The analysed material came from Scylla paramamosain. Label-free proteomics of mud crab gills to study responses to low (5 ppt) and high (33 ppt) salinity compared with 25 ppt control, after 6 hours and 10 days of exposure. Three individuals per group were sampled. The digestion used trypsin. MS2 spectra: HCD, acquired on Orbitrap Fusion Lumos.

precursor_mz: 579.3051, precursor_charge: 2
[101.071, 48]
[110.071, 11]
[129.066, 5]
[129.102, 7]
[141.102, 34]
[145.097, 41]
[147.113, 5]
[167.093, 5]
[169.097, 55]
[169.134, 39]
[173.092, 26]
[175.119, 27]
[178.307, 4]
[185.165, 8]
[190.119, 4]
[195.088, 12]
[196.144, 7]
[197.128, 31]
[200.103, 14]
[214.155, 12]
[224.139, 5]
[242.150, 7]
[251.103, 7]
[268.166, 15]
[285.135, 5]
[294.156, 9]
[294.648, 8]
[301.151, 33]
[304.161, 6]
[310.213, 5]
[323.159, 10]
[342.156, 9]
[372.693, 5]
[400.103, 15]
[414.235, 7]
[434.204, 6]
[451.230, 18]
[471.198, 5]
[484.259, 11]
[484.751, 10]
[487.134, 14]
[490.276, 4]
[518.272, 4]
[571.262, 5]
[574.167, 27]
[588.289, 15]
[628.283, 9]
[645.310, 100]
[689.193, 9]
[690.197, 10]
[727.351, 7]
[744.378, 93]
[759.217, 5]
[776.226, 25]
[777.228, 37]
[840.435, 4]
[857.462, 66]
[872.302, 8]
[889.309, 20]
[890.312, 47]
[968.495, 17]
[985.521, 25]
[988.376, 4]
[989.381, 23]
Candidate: TAQLVGHFER
Assignment confidence: 0.99
Not ruled out: -
Modifications: none; Molecular formula: C51H80N16O15; Monoisotopic mass: 1156.5989 Da; Precursor error: -2.8 ppm; Share of listed intensity explained: 58%; Bonds covered: 8 of 9; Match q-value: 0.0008; Organism: Scylla paramamosain; Precursor neutral mass: 1156.596 Da; Stretches of unproven order: T1-A2
Identified fragments: y1 175.119, y2 304.161, y3 451.230, y4 588.289, y5 645.310, y5^2 323.159, y6 744.378, y6^2 372.693, y7 857.462, y8 985.521, b2 173.092, b3 301.151, b4 414.235, y3-17 434.204, y4-17 571.262, y5-17 628.283, y6-17 727.351, y7-17 840.435, y8-17 968.495, y8-18^2 484.259, y8-17^2 484.751, a2 145.097, internal-GH-28 167.093, internal-GH 195.088, internal-AQ 200.103, internal-QL-28 214.155, internal-QL 242.150, internal-HF 285.135, internal-VGH 294.156, internal-GHF 342.156, internal-GHFE 471.198, immonium Q 101.071, immonium H 110.071